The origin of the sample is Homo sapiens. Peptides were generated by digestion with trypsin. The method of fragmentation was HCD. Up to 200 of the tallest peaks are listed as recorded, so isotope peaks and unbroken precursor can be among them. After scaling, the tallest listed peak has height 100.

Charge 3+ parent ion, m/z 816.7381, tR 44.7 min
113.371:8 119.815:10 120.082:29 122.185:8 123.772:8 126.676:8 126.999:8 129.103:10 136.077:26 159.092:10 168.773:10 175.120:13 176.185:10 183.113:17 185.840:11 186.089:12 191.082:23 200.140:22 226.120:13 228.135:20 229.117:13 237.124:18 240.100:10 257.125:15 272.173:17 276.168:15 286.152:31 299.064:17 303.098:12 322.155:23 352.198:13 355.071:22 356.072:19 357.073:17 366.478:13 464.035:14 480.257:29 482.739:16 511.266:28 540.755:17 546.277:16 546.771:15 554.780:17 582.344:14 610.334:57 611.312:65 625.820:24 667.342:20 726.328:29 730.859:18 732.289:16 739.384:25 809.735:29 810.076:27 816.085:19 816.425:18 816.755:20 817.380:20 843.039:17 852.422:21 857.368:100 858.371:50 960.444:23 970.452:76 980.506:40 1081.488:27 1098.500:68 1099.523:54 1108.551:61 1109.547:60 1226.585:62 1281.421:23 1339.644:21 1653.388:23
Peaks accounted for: [(175.120, "y1 +R"), (276.168, "y2 +T"), (480.257, "y4 +GF"), (726.328, "y6 +DM"), (857.368, "y7 +M"), (970.452, "y8 +L"), (1098.500, "y9 +Q"), (1226.585, "y10 +Q"), (1339.644, "y11 +L"), (286.152, "b2 +RE"), (511.266, "b4 +PQ"), (610.334, "b5 +V"), (852.422, "b7 +NQ"), (980.506, "b8 +Q"), (1108.551, "b9 +Q"), (554.780, "b9 2+"), (611.312, "b10 2+ +L"), (739.384, "b12 2+ +QQ"), (1081.488, "y9-NH3"), (540.755, "y9-H2O 2+"), (546.277, "b9-NH3 2+"), (730.859, "b12-NH3 2+"), (200.140, "int(QV-CO)"), (226.120, "int(PQ)"), (228.135, "int(QV)"), (257.125, "int(QQ)"), (120.082, "F immonium"), (858.371, "y7 M+1"), (1109.547, "b9 M+1")]
Possible identities: {"REPQVNQQQLQQLMDMGFTR isolated at M+1": "90%"}
Chemical formula: C102H167N33O33S2
Calculated mass: 2446.1845 Da
Bond coverage: 14 of 19
Protein match: E3 ubiquitin-protein ligase HUWE1 (HUWE1, Q7Z6Z7)
Protein's organism: Homo sapiens
Neutral mass: 2447.192 Da (M+1 peak)